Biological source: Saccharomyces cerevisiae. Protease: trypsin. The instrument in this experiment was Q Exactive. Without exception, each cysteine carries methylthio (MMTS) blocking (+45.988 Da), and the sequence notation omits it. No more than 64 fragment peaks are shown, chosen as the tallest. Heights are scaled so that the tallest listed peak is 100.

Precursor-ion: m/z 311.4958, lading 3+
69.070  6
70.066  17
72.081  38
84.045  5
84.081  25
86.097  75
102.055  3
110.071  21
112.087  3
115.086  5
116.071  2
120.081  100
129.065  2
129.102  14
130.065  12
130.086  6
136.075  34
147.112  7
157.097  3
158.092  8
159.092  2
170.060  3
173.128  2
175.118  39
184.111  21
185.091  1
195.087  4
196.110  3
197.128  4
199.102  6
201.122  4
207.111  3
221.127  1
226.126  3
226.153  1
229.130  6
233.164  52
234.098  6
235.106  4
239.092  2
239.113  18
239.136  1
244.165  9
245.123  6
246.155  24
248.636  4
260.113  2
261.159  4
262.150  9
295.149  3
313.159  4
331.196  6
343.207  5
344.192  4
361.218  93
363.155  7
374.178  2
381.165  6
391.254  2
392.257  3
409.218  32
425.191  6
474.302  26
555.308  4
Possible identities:
  HTWVYAR | high, 98%
Chemical formula: C44H61N13O10
Theoretical neutral mass: 931.4664 Da
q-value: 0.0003
Source protein: Endoplasmic reticulum transmembrane helix translocase (SPF1, P39986)
Protein's organism: Saccharomyces cerevisiae
Neutral mass: 931.466 Da
Assignments: 175.118 is y1, 72.081 is immonium V, 136.075 is immonium Y, 409.218 is y3, 246.155 is y2, 110.071 is immonium H, 239.113 is b2, 158.092 is y1-NH3, 229.130 is y2-NH3, 425.191 is b3, 112.087 is immonium R-NH3, 159.092 is immonium W